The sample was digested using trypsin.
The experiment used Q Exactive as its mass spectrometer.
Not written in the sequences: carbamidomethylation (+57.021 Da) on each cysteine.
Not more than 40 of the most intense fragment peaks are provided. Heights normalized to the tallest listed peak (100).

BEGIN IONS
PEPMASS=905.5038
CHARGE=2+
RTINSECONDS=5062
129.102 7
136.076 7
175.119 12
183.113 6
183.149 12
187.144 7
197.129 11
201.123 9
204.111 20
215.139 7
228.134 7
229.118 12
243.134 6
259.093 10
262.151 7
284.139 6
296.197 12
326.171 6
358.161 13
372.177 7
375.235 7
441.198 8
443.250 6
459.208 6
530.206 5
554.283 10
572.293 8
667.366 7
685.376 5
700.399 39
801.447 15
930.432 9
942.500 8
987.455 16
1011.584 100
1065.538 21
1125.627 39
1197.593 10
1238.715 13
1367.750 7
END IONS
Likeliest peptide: LTVEELNPLTPEVISR [0.99]
Mods: none
Molecular formula: C80H136N20O27
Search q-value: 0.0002
Measured neutral mass: 1808.993 Da
Fragment annotation:
- y9, 1011.58
- y10, 1125.63
- y6, 700.40
- y7, 801.45
- y11, 1238.72
- int(VEE), 358.16
- b3-H2O, 296.20
- int(VE), 229.12
- y1, 175.12
- b2-H2O, 197.13
- b5-H2O, 554.28
- int(EE), 259.09
- int(TV), 201.12
- b5, 572.29
- int(LN), 228.13
- y3, 375.24
- b2, 215.14
- y2, 262.15
- y12, 1367.75
- int(EEL), 372.18
- b6-H2O, 667.37
- a2, 187.14
- b4, 443.25
- int(TV-H2O), 183.11
- int(TVEE), 459.21
- int(EL), 243.13
- int(PEV), 326.17
- b6, 685.38